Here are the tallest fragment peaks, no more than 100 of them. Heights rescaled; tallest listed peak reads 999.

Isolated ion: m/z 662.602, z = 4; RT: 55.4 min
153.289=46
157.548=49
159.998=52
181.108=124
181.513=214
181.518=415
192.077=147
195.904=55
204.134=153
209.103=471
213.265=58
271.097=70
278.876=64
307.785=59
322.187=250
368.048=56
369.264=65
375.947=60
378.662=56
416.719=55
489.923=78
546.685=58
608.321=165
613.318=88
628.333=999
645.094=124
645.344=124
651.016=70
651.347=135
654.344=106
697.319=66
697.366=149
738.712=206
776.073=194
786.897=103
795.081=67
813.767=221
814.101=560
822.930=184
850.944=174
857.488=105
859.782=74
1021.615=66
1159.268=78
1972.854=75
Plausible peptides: {"AHLLFDLHKEIDGLREAELAGDGK": "good, 90%"}
Modified residues: none
Formula: C117H187N33O37
Theoretical neutral mass: 2646.3766 Da
Matched intensity: 42%
Backbone bonds with an ion: 8 of 23
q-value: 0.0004
Protein match: Adenylosuccinate synthetase, chloroplastic (PURA, A8IW34)
Precursor neutral mass: 2646.379 Da
Peak annotations:
204.13 → y_2
608.32 → y_12++
786.90 → y_15++
850.94 → y_16++
613.32 → y_17+++
651.02 → y_18+++
776.07 → y_21+++
813.77 → y_22+++
209.10 → b_2
322.19 → b_3
697.37 → b_6
181.11 → a_2
651.35 → y_18+++ isotope
814.10 → y_22+++ isotope

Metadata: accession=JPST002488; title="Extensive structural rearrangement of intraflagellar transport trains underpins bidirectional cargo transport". The sample was obtained from Chlamydomonas reinhardtii. Sample conditions: strain: CC-4422 (dhc1b-3, mt+); genotype: dhc1b-3 temperature-sensitive dynein-2 heavy chain mutant; material: cilia; treatment: 34 °C for 10 hours, in situ DSSO cross-linking; medium: Tris-acetate-phosphate (TAP); extract: DSSO cross-linked peptides, size exclusion chromatography fraction; fraction: SEC C4. Proteins were subjected to digestion with trypsin. MS instrument: Orbitrap Eclipse.